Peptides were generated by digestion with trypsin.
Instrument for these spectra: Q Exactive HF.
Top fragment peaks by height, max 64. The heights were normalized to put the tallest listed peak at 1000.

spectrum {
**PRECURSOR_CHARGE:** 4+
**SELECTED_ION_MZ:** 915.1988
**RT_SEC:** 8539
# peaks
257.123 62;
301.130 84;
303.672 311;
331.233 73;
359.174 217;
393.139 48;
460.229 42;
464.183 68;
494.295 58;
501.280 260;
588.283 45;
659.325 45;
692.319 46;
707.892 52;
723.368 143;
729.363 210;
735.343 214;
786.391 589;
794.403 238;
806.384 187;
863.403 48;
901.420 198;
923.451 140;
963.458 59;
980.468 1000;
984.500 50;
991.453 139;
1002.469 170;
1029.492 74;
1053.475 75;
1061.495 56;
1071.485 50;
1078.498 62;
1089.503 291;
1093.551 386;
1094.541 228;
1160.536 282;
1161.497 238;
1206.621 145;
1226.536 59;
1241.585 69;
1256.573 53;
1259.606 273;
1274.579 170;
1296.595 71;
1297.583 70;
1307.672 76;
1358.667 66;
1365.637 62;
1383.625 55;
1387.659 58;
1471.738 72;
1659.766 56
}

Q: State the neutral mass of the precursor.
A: Multiplying (m/z − 1.00728) by 4 gives a neutral mass of 3656.766 Da.

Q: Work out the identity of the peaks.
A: {"y3 +IAK": 331.233, "y4 +Y": 494.295, "y6 +ND": 723.368, "y7 +A": 794.403, "y8 +E": 923.451, "y9 +G": 980.468, "y10 +I": 1093.551, "y11 +L": 1206.621, "y12 +T": 1307.672, "b2 +YH": 301.130, "b6": 735.343, "b7 +A": 806.384, "b8 +G": 863.403, "b9 +Q": 991.453, "b10 +S": 1078.498, "b12 +FA": 1296.595, "b13 +S": 1383.625, "b13^2": 692.319, "b15 +YL": 1659.766, "y9-NH3": 963.458, "b6-H2O^2": 359.174, "b13-H2O": 1365.637, "internal AGQ": 257.123, "internal NDY": 393.139}

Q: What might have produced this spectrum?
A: YHYTGIAGQSFASYLTQGLEYTLIGEANDYIAK
Conf.: confident, 99%
Alternative assignments: none in contention
Apparently also in the isolation window: NMITGAAQMDGAILVVASTDGPMPQTR (3+), giving y4 501.280, b6 588.283, y7 786.391, y8 901.420, y9 1002.469, y10 1089.503, y11 1160.536, b12 1161.497, y12 1259.606, b13 1274.579, y13 1358.667, b14 1387.659